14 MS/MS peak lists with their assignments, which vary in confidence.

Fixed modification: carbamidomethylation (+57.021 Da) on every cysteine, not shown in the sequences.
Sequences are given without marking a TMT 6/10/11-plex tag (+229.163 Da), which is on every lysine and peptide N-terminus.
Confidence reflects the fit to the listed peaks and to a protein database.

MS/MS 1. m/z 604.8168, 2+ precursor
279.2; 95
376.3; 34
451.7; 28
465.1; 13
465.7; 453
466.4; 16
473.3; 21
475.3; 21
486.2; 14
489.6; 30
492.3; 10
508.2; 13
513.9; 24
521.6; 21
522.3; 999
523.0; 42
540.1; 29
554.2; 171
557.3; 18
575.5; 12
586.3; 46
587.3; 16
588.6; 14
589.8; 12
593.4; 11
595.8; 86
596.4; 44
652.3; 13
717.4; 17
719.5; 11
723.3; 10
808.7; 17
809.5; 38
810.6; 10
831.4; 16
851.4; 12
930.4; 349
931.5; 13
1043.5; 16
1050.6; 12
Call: QGAACNVLF (near certain)
Mods: only the fixed ones | Precursor error: -2.6 ppm | Cleavage: one end was not made by the enzyme
Peak assignments:
ion	m/z
y2	279.2
y4-NH3	475.3
b4-NH3	540.1
b4	557.3
precursor-H2O²⁺	595.8
b6	831.4
b7	930.4
b7 M+1	931.5
b8	1043.5

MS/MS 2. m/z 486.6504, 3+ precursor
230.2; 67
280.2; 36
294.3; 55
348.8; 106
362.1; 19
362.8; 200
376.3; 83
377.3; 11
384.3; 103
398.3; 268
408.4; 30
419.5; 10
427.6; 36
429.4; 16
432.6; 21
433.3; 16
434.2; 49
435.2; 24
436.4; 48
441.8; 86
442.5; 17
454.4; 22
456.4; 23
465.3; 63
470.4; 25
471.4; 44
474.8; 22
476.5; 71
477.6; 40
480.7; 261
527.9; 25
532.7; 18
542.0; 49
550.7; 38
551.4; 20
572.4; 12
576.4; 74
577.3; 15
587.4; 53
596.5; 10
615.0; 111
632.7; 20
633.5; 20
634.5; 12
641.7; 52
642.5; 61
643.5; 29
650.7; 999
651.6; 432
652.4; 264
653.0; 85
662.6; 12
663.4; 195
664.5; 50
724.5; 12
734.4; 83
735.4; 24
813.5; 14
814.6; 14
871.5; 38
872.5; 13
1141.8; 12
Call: KHASSLK (very likely)
Mods: only the fixed ones | Precursor error: -2.8 ppm | Cleavage: one end was not made by the enzyme
Peak assignments:
ion	m/z
b1²⁺	294.3
b2²⁺	362.8
y1	376.3
y1 M+1	377.3
b3²⁺	398.3
y6²⁺	436.4
b4²⁺	441.8
y2-H2O	471.4
precursor-H2O³⁺	480.7
b6²⁺	542.0
y3	576.4
y3 M+1	577.3
b1	587.4
y4	663.4
y4 M+1	664.5
b2	724.5
y5	734.4
y5 M+1	735.4
y6	871.5
y6 M+1	872.5

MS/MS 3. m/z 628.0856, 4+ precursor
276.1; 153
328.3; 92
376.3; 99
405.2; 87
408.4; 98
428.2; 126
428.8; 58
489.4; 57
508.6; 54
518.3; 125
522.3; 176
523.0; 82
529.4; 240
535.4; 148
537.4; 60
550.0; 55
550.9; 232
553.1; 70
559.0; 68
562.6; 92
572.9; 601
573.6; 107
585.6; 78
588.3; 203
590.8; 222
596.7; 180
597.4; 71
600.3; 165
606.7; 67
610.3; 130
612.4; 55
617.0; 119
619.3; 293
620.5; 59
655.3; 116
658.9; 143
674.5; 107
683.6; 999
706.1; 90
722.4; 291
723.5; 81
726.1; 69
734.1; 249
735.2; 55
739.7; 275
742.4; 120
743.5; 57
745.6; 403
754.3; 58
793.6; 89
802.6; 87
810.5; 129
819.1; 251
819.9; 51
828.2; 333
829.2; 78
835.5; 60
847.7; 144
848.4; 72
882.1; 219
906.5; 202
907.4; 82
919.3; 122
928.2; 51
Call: TLYDIAHTPGVAADLSHIETR (near certain)
Mods: only the fixed ones | Precursor error: -1.7 ppm | Cleavage: one end was not made by the enzyme
Peak assignments:
ion	m/z
y2	276.1
y5²⁺	328.3
y3	405.2
y4	518.3
b7²⁺	522.3
b8²⁺	572.9
y5	655.3
y13²⁺	683.6
b4	722.4
b4 M+1	723.5
y14²⁺	734.1
y6	742.4
y6 M+1	743.5
b19³⁺	745.6
y15²⁺	802.6
b14-H2O²⁺	819.1
b14²⁺	828.2
b5	835.5
b6	906.5
b6 M+1	907.4
b16²⁺	928.2

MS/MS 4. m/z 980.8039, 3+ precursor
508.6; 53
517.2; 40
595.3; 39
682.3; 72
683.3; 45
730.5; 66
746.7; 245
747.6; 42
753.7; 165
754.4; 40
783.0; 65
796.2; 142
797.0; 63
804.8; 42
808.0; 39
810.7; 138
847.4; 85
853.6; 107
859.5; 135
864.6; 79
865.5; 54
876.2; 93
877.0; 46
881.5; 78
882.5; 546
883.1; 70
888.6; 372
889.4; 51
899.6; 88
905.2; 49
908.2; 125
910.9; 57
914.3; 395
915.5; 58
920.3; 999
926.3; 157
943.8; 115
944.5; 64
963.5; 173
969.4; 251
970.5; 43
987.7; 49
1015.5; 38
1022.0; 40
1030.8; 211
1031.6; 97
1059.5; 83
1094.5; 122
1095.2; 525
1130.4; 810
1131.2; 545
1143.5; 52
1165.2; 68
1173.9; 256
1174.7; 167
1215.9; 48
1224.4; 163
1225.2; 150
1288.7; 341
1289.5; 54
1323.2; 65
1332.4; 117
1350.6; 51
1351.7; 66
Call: AVANCQAAQGQYVHTGSSGAASTQSLF (very likely)
Mods: only the fixed ones | Precursor error: -4.6 ppm | Source protein: Fructose-bisphosphate aldolase B (Aldob, P00884) | Protein's organism: Rattus norvegicus | Cleavage: one end was not made by the enzyme
Peak assignments:
ion	m/z
y5	595.3
y6	682.3
b13²⁺	796.2
y9	881.5
y18²⁺	899.6
b16²⁺	943.8
b7	944.5
y19²⁺	963.5
b8	1015.5
b18²⁺	1030.8
b19²⁺	1059.5
b20²⁺ or y12-H2O	1094.5
b21²⁺	1130.4
b9	1143.5
b22²⁺	1173.9
b23²⁺	1224.4
y14	1350.6

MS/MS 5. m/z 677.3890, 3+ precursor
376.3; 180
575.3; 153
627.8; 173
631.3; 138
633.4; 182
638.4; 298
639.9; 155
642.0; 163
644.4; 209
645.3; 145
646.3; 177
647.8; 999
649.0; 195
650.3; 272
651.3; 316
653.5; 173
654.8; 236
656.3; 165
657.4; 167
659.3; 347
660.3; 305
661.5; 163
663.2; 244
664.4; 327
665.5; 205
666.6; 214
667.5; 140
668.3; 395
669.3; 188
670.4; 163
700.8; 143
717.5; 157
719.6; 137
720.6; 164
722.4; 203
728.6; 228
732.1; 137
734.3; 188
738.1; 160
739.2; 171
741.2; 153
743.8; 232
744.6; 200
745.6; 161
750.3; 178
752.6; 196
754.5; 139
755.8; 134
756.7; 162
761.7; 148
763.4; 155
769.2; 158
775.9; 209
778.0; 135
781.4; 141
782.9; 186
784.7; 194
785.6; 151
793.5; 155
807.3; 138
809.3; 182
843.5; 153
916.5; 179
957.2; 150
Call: GSLGSIVTGLGHFLVTSR (long shot)
Peak assignments:
ion	m/z
y5	575.3
b5	631.3
b12²⁺	654.8
y6	722.4
b13²⁺	728.6
b7	843.5
y8	916.5

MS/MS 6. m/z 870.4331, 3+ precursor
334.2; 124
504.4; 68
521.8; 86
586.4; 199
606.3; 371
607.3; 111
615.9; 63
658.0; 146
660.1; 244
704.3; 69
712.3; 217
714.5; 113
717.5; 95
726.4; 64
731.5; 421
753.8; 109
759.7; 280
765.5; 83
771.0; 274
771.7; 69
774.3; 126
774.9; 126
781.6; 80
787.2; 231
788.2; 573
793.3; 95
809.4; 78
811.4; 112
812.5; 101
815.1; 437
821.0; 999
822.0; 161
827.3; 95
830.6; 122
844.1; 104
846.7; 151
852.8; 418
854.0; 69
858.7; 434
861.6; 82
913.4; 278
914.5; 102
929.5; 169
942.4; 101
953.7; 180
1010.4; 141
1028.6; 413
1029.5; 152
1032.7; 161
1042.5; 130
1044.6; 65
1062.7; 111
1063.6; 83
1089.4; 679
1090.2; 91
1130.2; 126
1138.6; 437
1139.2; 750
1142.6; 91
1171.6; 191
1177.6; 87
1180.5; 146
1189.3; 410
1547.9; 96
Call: NFDPPIEEFNDPYQQLVTTL (very likely)
Mods: only the fixed ones | Precursor error: -4.8 ppm | Source protein: Prenylcysteine oxidase 1 (Pcyox1, Q99ML5) | Protein's organism: Rattus norvegicus | Cleavage: one end was not made by the enzyme
Peak assignments:
ion	m/z
y3	334.2
b3	606.3
b3 M+1	607.3
b11-H2O²⁺	765.5
b11²⁺	774.3
b6	913.4
b6 M+1	914.5
b15²⁺	1032.7
b7	1042.5
y9-H2O	1044.6
y9	1062.7
y9 M+1	1063.6
b16²⁺	1089.4
b17²⁺	1138.6
b8	1171.6
y10	1177.6
b18²⁺	1189.3
b11	1547.9

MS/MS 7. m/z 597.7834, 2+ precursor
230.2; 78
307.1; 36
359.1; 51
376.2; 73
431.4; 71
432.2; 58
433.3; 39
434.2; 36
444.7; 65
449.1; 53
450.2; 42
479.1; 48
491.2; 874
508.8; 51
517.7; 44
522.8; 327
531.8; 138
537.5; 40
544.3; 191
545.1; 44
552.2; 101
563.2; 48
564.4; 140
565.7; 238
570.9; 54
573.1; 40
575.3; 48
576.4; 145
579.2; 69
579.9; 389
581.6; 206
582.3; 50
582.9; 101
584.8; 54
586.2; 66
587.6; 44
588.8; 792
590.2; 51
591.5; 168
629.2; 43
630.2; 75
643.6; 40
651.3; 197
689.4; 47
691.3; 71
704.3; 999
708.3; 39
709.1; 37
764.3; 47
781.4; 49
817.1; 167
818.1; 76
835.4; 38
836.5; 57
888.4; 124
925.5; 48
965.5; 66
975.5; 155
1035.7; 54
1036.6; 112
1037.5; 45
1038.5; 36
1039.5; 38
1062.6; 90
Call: NSLCPSSSN (near certain)
Mods: only the fixed ones | Precursor error: -2.3 ppm | Cleavage: one end was not made by the enzyme
Peak assignments:
ion	m/z
y3	307.1
y4-H2O	376.2
b2	431.4
y5	491.2
b3	544.3
precursor-H2O²⁺	588.8
y6	651.3
b4	704.3
y7	764.3
b6	888.4
b7	975.5
b8	1062.6

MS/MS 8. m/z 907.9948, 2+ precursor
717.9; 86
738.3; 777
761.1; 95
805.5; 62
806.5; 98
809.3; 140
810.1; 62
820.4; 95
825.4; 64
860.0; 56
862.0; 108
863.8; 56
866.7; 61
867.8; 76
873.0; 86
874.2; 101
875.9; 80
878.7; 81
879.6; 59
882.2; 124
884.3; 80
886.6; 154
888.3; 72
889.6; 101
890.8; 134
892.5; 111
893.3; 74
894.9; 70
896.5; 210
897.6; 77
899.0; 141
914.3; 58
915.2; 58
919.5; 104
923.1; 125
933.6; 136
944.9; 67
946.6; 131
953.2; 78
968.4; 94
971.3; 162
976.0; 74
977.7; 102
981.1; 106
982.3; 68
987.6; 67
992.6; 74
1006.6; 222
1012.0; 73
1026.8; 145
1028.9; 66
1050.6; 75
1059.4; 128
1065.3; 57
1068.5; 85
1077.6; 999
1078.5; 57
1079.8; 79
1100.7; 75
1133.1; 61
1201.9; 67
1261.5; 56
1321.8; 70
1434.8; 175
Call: TFTLNLSAPFISQF (very likely)
Mods: only the fixed ones | Precursor error: -3.7 ppm | Source protein: Adenosine kinase (Adk, Q64640) | Protein's organism: Rattus norvegicus | Cleavage: one end was not made by the enzyme
Peak assignments:
ion	m/z
y6	738.3
b5	806.5
y7	809.3
y7 M+1	810.1
y8	896.5
y8 M+1	897.6
precursor-H2O²⁺	899.0
b6	919.5
b7	1006.6
b8	1077.6
b8 M+1	1078.5
b10	1321.8
b11	1434.8

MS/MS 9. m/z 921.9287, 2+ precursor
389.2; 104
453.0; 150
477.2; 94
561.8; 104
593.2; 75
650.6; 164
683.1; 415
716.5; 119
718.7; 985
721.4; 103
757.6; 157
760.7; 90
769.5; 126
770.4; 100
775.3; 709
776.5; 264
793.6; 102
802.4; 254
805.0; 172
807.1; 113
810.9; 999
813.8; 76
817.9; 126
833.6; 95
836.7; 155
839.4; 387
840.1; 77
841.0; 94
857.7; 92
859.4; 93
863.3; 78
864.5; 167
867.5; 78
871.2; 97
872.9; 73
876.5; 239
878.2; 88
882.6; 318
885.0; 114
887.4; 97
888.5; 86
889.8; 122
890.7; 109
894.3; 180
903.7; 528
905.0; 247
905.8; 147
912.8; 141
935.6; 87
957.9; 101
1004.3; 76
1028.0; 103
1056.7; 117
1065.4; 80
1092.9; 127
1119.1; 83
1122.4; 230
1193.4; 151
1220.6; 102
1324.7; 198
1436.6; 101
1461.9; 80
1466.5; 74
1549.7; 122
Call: M[Oxidation]VNSVEGCAGDALAGF (very likely)
Mods: oxidation on M1 | Precursor error: -3.4 ppm | Source protein: Triokinase/FMN cyclase (Tkfc, Q4KLZ6) | Protein's organism: Rattus norvegicus | Cleavage: one end was not made by the enzyme
Peak assignments:
ion	m/z
y4-H2O	389.2
y6	593.2
y8	721.4
y9-H2O	863.3
b6-H2O	887.4
precursor-H2O²⁺	912.8
b8	1122.4
b9	1193.4
b12	1436.6
y15	1466.5
b13	1549.7

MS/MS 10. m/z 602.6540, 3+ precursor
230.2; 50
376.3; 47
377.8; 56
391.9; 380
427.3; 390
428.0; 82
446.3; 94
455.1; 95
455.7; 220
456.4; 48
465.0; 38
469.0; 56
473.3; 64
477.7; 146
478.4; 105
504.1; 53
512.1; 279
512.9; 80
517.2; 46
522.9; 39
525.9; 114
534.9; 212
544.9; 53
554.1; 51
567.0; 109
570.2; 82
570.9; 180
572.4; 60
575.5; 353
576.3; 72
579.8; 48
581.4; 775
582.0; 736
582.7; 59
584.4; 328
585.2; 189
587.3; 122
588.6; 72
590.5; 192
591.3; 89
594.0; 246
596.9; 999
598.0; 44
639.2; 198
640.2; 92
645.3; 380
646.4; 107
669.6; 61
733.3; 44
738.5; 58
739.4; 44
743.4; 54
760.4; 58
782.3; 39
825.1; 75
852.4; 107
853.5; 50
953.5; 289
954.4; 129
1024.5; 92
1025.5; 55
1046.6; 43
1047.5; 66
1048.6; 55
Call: SSLQHATNVGIM[Oxidation]FR (near certain)
Mods: oxidation on M12 | Precursor error: -3.1 ppm | Source protein: Fumarylacetoacetase (Fah, P25093) | Protein's organism: Rattus norvegicus | Cleavage: one end was not made by the enzyme
Peak assignments:
ion	m/z
b5²⁺	391.9
b7²⁺ or y8²⁺	477.7
b3	517.2
b8-H2O²⁺	525.9
b8²⁺	534.9
b9-H2O²⁺	575.5
y10²⁺	581.4
b9²⁺	584.4
precursor-H2O³⁺	596.9
y5	639.2
y5 M+1	640.2
b4 or y11²⁺	645.3
b11²⁺	669.6
y6	738.5
b5	782.3
y7	852.4
y8	953.5
y9	1024.5
y9 M+1	1025.5

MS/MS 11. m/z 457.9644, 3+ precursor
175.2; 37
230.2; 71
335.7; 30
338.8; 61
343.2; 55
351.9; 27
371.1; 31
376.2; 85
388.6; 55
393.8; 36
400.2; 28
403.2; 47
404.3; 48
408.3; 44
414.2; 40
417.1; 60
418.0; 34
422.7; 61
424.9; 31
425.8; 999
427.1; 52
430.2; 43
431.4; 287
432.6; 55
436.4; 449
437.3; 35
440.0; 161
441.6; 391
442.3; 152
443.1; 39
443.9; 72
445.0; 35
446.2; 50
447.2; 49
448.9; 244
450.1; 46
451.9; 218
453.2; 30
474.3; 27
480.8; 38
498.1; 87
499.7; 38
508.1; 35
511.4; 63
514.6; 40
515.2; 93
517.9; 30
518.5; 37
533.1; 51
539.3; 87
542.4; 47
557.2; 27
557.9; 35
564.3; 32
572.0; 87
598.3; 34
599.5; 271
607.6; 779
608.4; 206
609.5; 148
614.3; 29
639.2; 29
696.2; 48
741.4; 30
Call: LAQQAVKR (likely)
Peak assignments:
ion	m/z
y1	175.2
b1	343.2
b2	414.2
precursor-H2O³⁺	451.9
y7²⁺ or y2-NH3	515.2
b3	542.4
b7²⁺	599.5
b5	741.4

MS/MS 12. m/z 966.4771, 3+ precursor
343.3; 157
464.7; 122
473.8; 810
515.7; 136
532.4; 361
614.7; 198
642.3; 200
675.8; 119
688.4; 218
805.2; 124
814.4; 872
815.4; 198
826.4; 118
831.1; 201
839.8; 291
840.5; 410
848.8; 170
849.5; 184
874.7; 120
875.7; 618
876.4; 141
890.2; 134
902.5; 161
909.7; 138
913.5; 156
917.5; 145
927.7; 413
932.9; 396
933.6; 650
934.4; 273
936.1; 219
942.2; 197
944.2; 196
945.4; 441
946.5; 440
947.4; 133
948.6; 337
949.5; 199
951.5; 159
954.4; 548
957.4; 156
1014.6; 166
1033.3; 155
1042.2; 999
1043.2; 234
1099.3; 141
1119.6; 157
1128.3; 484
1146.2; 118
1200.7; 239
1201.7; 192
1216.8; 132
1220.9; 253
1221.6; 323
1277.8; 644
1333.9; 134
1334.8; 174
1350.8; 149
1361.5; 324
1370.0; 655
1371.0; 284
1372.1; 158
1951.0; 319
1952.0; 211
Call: IIGEGDLSGESCVMTGDGNQDKR at M+1 (near certain)
Mods: only the fixed ones | Source protein: Complement C8 alpha chain (C8a, D3ZWD6) | Protein's organism: Rattus norvegicus
Peak assignments:
ion	m/z
b1	343.3
y6²⁺	473.8
y2	532.4
b4	642.3
y10²⁺	675.8
y12²⁺	805.2
b6	814.4
b6 M+1	815.4
b14²⁺ or y13-H2O²⁺	839.8
y13²⁺	848.8
b15²⁺	890.2
b16-H2O²⁺ or b7-H2O	909.7
y14²⁺	913.5
b7	927.7
y15-H2O²⁺	932.9
y15²⁺	942.2
y6	946.5
y6 M+1	947.4
b8	1014.6
y17-H2O²⁺	1033.3
y17²⁺	1042.2
y19²⁺	1128.3
b10	1200.7
b10 M+1	1201.7
y21²⁺	1220.9
y22²⁺	1277.8
b22²⁺	1361.5
b17	1951.0
b17 M+1	1952.0

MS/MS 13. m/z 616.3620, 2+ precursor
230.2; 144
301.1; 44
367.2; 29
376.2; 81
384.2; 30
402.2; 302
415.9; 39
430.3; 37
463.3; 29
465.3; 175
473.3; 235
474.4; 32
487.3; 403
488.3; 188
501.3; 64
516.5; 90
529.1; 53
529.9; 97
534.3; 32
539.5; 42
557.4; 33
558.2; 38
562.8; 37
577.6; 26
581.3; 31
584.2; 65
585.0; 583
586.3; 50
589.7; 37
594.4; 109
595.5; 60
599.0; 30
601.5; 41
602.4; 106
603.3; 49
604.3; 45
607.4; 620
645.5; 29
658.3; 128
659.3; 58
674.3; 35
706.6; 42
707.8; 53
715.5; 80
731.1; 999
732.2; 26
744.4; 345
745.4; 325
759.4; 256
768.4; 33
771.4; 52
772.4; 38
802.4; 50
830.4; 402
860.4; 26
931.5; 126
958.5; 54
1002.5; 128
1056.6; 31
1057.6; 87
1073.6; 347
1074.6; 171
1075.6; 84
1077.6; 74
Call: ATVTLDQVR (near certain)
Mods: only the fixed ones | Precursor error: -3.3 ppm | Source protein: Queuosine 5'-phosphate N-glycosylase/hydrolase (Qng1, A6KAK3) | Protein's organism: Rattus norvegicus | Cleavage: one end was not made by the enzyme
Peak assignments:
ion	m/z
b1	301.1
y3 or b2	402.2
a3	473.3
b3	501.3
b4	602.4
b4 M+1	603.3
precursor-H2O²⁺	607.4
b5	715.5
a6	802.4
y7	830.4
y8	931.5
b7	958.5
b8	1057.6

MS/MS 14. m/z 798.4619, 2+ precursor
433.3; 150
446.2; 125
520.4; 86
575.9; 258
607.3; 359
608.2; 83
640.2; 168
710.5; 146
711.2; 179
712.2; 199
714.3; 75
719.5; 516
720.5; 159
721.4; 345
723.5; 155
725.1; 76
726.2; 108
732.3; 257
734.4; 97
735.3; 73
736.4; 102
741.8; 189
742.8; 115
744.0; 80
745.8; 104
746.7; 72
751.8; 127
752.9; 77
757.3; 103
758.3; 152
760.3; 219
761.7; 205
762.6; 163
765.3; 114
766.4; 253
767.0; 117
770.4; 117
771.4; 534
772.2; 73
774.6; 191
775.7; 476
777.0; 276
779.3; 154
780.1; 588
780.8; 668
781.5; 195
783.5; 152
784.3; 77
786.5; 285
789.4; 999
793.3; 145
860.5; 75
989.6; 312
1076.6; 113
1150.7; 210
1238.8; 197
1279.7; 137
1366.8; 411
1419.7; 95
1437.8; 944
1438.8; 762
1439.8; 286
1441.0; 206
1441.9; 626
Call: SEKGESSGK (near certain)
Mods: only the fixed ones | Precursor error: -2.7 ppm | Cleavage: one end was not made by the enzyme
Peak assignments:
ion	m/z
y2	433.3
b2	446.2
y3	520.4
y7²⁺	575.9
y4	607.3
y4 M+1	608.2
y5	736.4
a3	775.7
b3-NH3	786.5
precursor-H2O²⁺	789.4
y6	793.3
b4	860.5
b5	989.6
b6	1076.6
y7	1150.7
y8	1279.7

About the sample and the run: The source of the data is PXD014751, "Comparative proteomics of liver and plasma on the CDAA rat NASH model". The sample was obtained from Rattus norvegicus. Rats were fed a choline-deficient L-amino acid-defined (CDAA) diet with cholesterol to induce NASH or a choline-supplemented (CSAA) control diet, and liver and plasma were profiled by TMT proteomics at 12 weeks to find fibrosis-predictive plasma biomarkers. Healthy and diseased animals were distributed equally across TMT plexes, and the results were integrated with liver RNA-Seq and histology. Protease for the digest: trypsin. Fragmentation: CID; instrument: Orbitrap Fusion Lumos. Expect fragment mass errors of up to 0.5 m/z.